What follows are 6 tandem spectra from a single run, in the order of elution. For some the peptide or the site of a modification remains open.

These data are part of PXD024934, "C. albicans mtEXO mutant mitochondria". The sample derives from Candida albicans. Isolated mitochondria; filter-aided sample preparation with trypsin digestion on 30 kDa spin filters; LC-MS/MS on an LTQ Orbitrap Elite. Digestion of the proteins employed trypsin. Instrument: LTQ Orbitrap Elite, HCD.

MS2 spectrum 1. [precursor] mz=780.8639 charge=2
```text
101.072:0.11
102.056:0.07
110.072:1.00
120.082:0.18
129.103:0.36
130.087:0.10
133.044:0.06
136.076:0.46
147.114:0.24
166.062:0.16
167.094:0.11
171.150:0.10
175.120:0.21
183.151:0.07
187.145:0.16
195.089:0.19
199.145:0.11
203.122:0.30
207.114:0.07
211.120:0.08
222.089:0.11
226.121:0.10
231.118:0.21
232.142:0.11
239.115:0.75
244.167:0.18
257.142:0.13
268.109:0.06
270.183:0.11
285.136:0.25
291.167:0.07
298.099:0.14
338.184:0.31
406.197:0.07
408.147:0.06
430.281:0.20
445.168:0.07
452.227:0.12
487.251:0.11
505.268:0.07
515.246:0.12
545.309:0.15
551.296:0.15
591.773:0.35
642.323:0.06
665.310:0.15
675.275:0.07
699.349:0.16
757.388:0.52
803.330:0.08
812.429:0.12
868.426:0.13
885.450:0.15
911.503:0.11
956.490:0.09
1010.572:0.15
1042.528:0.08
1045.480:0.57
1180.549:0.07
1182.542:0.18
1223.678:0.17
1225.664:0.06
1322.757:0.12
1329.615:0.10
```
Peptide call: MVFHC[Carbamidomethyl]QPDDVVGR with an M+1 precursor
Match confidence: very strong, 99%
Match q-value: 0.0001
Source protein: Phospholipase (PLD1, A0A1D8PF62)
Organism: Candida albicans
Fragment annotation:
immonium Q	101.072
immonium H	110.072
immonium F	120.082
immonium C(cam)	133.044
internal VV-28	171.150
y(1)	175.120
internal VV	199.145
a(2)	203.122
internal QP	226.121
b(2)	231.118
y(2)	232.142
internal FH-28	257.142
internal FH	285.136
internal HC[Carbamidomethyl]	298.099
y(4)	430.281
internal FHC[Carbamidomethyl]	445.168
a(4)	487.251
b(4)	515.246
y(5)	545.309
y(10)^2+	591.773
y(6)-18	642.323
y(11)^2+	665.310
b(5)	675.275
y(7)	757.388
b(6)	803.330
y(8)-17	868.426
y(8)	885.450
y(9)	1045.480
y(10)	1182.542
y(11)	1329.615

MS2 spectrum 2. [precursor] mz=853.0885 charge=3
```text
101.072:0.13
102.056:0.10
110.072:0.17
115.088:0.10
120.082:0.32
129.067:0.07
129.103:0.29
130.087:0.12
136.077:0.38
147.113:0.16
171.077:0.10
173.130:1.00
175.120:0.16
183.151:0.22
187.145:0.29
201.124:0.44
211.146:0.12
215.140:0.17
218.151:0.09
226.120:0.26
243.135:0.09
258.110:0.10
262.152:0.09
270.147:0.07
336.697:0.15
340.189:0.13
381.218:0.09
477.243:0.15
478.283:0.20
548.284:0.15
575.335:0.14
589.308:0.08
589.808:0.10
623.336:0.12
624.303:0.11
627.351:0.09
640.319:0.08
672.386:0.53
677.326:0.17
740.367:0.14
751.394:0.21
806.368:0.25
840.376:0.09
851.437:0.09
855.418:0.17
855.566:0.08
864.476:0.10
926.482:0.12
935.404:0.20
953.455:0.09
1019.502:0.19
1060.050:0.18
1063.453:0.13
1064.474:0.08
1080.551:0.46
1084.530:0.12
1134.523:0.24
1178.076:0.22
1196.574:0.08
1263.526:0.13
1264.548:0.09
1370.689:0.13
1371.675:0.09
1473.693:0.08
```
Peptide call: NIPNAPEDNRPLSERSDREYGK
Match confidence: very weak, 25%
Not ruled out: TGLLAGN[Deamidated]SVHMDRFFMMKEFPK (very weak, 15%); something else (weak, 60%)
Fragment annotation under the best match:
immonium E	102.056
y(1)-18	129.103
y(1)-17	130.087
immonium Y	136.077
y(1)	147.113
b(6)-18	589.308
b(17)^2+	953.455

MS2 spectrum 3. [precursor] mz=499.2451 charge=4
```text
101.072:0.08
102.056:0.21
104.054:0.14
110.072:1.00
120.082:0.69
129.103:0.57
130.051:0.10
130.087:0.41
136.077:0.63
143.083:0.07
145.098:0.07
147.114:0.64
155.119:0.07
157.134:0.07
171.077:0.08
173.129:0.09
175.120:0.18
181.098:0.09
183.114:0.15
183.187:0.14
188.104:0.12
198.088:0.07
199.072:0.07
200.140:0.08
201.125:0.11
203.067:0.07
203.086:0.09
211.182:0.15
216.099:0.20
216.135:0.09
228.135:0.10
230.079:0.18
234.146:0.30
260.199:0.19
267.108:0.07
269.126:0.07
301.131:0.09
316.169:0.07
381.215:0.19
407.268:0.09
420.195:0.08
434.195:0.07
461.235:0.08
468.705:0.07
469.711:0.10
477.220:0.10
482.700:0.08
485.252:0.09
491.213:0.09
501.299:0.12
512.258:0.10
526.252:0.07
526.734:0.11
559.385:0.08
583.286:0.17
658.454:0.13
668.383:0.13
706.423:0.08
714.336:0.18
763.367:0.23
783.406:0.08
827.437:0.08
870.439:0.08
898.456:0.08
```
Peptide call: INTAYHEAGHAIMAMFSK with an M+2 precursor
Match confidence: very strong, 98%
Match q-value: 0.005
Source protein: I-AAA protease (YME1, A0A1D8PME0)
Organism: Candida albicans
Fragment annotation:
immonium E	102.056
immonium M	104.054
immonium H	110.072
immonium F	120.082
y(1)-18	129.103
y(1)-17	130.087
immonium Y	136.077
y(1)	147.114
internal NT-28	188.104
internal NT-18	198.088
a(2)	200.140
internal MA	203.086
internal NT	216.099
y(2)-18	216.135
b(2)	228.135
y(2)	234.146
internal HE	267.108
internal YH	301.131
internal AIM	316.169
y(3)	381.215
y(4)	512.258
y(6)	714.336
y(8)	898.456

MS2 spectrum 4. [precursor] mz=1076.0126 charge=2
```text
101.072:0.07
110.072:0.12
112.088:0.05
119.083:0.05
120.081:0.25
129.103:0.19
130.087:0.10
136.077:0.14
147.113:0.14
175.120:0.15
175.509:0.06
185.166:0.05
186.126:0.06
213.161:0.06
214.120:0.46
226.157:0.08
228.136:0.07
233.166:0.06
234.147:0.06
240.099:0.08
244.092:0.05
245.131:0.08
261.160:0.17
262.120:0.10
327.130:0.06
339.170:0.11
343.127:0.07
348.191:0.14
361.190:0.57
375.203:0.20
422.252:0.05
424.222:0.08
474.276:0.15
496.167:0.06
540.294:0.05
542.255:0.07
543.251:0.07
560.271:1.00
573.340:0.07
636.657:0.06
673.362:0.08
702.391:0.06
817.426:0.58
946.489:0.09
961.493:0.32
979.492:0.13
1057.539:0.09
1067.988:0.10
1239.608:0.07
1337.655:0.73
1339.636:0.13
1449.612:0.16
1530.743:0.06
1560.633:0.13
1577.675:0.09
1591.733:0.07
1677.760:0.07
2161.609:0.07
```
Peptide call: VNFLVQN[Deamidated]GETMDQIPDNSK with an M+1 precursor
Match confidence: strong, 85%
Not ruled out: something else (very weak, 15%)
Source protein: 2-methoxy-6-polyprenyl-1,4-benzoquinol methylase, mitochondrial (COQ5, Q59ZE2)
Organism: Candida albicans
Fragment annotation:
immonium Q	101.072
immonium F	120.081
y(1)-18	129.103
y(1)-17	130.087
y(1)	147.113
internal LV-28	185.166
a(2)	186.126
internal LV	213.161
b(2)	214.120
internal VQ	228.136
internal FL-28	233.166
y(2)	234.147
internal QN[Deamidated]	244.092
internal FL	261.160
internal NF	262.120
internal PDN	327.130
y(3)	348.191
b(3)	361.190
internal NFL	375.203
b(4)	474.276
y(5)-18	542.255
y(5)-17	543.251
y(5)	560.271
b(5)	573.340
y(6)	673.362
y(13)	1449.612
y(14)-17	1560.633
y(14)	1577.675

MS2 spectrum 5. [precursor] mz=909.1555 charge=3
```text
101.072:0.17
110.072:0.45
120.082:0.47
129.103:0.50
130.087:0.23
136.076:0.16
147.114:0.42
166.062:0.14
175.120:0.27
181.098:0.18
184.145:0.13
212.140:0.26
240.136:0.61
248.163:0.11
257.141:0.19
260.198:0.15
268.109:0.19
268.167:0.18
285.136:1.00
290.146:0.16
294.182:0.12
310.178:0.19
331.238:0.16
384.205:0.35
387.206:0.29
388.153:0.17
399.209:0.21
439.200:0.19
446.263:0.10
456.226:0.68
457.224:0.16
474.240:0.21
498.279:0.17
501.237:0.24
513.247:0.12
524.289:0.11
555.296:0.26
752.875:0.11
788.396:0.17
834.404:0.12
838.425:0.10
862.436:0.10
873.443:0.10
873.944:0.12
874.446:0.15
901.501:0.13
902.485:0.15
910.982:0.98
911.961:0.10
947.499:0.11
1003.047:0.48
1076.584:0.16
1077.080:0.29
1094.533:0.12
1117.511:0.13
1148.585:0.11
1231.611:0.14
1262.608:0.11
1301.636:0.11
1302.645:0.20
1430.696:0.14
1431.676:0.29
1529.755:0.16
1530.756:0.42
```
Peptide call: SSIINSTAAVLAASTC[Carbamidomethyl]TTITAPFDAIK with an M+1 precursor
Match confidence: weak, 45%
Not ruled out: TVEIPAGVSDGTRIRIPGAGDAPM[Oxidation]VTK with an M+1 precursor (very weak, 5%); something else (weak, 50%)
The fragments do not clearly separate these candidates.
Fragment annotation under the best match:
immonium F	120.082
y(1)-18	129.103
y(1)-17	130.087
y(1)	147.114
y(2)	260.198
y(3)	331.238
y(4)	446.263
y(16)^2+	834.404
y(10)	1076.584
b(16)-18	1529.755
b(16)-17	1530.756

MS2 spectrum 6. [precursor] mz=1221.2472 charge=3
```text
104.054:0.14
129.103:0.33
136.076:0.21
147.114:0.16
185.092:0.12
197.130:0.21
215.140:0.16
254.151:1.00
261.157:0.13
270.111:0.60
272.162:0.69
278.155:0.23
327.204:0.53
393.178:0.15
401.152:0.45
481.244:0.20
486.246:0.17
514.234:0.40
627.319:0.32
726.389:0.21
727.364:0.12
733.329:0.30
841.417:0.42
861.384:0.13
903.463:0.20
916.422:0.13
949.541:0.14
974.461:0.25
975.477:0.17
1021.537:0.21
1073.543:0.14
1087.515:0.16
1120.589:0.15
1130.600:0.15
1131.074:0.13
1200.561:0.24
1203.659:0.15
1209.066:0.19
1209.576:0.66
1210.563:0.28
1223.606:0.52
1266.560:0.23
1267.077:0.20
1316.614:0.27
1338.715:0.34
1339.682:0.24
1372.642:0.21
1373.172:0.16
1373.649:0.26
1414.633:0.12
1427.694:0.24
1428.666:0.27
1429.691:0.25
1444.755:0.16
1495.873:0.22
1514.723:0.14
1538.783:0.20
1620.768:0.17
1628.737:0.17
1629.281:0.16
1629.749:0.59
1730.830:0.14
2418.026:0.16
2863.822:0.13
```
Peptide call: ITGMPGDMILVDPSSSSELTN[Deamidated]SPNEIIQHDGYNK with an M+1 precursor
Match confidence: strong, 85%
Not ruled out: something else (very weak, 15%)
Source protein: Mitochondrial inner membrane protease subunit (IMP1, Q5AHZ1)
Organism: Candida albicans
Fragment annotation:
immonium M	104.054
y(1)-18	129.103
immonium Y	136.076
y(1)	147.114
internal PS	185.092
b(2)-18	197.130
b(2)	215.140
b(3)-18	254.151
y(2)	261.157
internal PGD	270.111
b(3)	272.162
internal MPGD	401.152
y(4)	481.244
internal PGDMI	514.234
internal PGDMIL	627.319
y(6)	733.329
y(7)	861.384
b(9)	916.422
y(8)	974.461
y(22)-18^2+	1200.561
y(22)^2+	1209.576
y(23)^2+	1267.077
y(24)^2+	1316.614
y(25)^2+	1373.172
b(14)	1427.694
y(26)^2+	1429.691
b(15)	1514.723
y(30)-18^2+	1620.768
y(14)	1629.749
y(15)	1730.830